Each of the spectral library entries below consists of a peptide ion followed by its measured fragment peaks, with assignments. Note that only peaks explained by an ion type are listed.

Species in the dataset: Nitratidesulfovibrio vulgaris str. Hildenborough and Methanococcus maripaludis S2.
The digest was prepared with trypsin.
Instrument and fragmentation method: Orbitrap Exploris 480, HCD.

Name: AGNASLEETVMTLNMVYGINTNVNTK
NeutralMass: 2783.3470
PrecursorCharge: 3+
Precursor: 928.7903
mz_array: [104.053, 129.103, 136.076, 228.136, 243.110, 329.184, 362.207, 496.253, 514.265, 562.295, 575.318, 643.305, 676.365, 773.379, 790.409, 903.493, 942.504, 943.487, 954.453, 960.514, 972.474, 1123.579, 1186.541, 1222.650, 1431.684]
intensity_array: [19.0, 26.2, 20.0, 10.2, 12.7, 7.5, 19.4, 9.6, 11.3, 9.9, 9.0, 8.4, 12.2, 13.2, 37.4, 20.1, 8.4, 10.1, 21.7, 71.6, 14.2, 100.0, 15.9, 23.5, 8.9]
annotation: ["imm(M)", "y1-H2O", "imm(Y)", "LN internal", "b3", "TLN internal", "y3", "b6-H2O", "b6", "y10++", "y5", "b7", "y6", "y7-NH3", "y7", "y8", "y9-H2O", "y9-NH3", "b10-H2O", "y9", "b10", "y10", "b12-H2O", "y11", "b14"]
Confidence: high, 99%